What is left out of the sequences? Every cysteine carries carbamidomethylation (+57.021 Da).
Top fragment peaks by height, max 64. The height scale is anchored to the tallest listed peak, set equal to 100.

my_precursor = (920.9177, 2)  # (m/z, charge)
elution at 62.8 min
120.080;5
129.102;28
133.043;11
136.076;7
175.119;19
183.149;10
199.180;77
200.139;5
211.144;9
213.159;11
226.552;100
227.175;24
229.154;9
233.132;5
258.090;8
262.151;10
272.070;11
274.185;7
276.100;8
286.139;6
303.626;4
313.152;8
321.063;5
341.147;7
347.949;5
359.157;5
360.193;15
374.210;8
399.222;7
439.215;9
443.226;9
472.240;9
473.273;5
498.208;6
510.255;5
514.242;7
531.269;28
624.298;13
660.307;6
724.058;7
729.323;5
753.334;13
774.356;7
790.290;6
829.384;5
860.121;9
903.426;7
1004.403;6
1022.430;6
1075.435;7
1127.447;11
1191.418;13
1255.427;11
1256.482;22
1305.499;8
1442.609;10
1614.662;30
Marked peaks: y3 at 439.215 | y4 at 510.255 | y5 at 624.298 | y6 at 753.334 | y9 at 1127.447 | y12 at 1442.609 | y14 at 1614.662 | b2 at 227.175 | b4 at 399.222 | b8 at 829.384 | y8-NH3^2 at 498.208 | a2 at 199.180 | int. IGD at 286.139 | int. GDSV at 359.157 | int. ENAK at 443.226 | immonium C(cam) at 133.043 | immonium Y at 136.076
Rank 1: IIGDSVEDCVENAKEY
Match probability: 0.99
PTMs: only the fixed ones; Chemical formula: C77H121N19O31S; Explained intensity: 35%; Bond coverage: 8 of 15; Source protein: Uncharacterized protein (Ferpe_0593, H9UB30); Measured neutral mass: 1839.821 Da; Peptide ends: one end was not made by the enzyme

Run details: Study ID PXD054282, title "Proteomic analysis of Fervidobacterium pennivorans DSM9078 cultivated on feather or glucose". Sample species: Fervidobacterium pennivorans DSM 9078. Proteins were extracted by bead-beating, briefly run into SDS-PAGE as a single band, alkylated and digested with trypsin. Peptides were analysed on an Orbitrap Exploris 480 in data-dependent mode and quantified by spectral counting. The sample: strain: DSM 9078; genome: CP003260. Enzymatic digestion was performed using trypsin. Instrument: Orbitrap Exploris 480.